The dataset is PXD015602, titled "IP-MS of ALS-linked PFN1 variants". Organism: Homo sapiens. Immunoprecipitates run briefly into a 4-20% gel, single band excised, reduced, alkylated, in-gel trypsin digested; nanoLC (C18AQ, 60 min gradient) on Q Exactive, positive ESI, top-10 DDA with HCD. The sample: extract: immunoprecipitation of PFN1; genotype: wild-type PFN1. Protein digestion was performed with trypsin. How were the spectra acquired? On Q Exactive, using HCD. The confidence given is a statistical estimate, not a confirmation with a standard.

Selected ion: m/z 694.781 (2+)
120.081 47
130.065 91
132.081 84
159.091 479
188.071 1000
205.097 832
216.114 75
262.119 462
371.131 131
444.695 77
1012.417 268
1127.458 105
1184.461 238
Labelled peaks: no ion series assigned
Sequences that fit: no confident match